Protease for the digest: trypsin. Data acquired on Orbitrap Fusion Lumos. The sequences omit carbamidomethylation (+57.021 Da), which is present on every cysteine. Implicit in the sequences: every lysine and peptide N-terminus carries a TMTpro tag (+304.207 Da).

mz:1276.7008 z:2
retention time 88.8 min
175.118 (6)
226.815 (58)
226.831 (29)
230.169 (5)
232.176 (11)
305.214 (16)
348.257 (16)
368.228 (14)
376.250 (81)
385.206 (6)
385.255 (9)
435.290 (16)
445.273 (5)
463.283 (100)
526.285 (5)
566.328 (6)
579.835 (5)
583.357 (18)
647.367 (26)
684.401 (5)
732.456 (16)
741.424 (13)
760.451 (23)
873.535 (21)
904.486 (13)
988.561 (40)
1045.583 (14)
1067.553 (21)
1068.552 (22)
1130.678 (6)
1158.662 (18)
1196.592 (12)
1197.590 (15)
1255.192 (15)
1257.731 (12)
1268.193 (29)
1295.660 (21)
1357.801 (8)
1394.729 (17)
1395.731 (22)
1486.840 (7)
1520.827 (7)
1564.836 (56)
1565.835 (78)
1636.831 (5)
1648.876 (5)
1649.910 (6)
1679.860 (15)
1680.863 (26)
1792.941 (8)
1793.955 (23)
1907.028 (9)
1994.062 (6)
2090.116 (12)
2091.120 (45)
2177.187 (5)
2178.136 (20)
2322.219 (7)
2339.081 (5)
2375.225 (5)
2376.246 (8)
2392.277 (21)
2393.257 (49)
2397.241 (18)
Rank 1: ASPSLLDGIVVEYYGTPTPLR (confidence 99%)
Formula: C111[13C]7H187N25[15N]2O35
Intensity explained: 71%
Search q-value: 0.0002
Observed mass: 2551.387 Da
Fragment annotation: 175.118 is y1, 305.214 is intact tag, 348.257 is a1, 368.228 is y3-NH3, 376.250 is b1, 385.206 is SPSL internal, 385.255 is y3, 435.290 is a2, 445.273 is b2-H2O, 463.283 is b2, 526.285 is PSLLD internal, 566.328 is y5-NH3, 583.357 is y5, 647.367 is b4, 684.401 is y6, 732.456 is a5, 741.424 is y7, 760.451 is b5, 873.535 is b6, 904.486 is y8, 988.561 is b7, 1045.583 is b8, 1067.553 is y9, 1068.552 is y9 13C, 1130.678 is a9, 1158.662 is b9, 1196.592 is y10, 1197.590 is y10 13C, 1257.731 is b10, 1268.193 is prec-NH3++, 1295.660 is y11, 1394.729 is y12, 1395.731 is y12 13C, 1564.836 is y14, 1565.835 is y14 13C, 1679.860 is y15, 1680.863 is y15 13C, 1792.941 is y16, 1793.955 is b14-H2O, 2090.116 is y19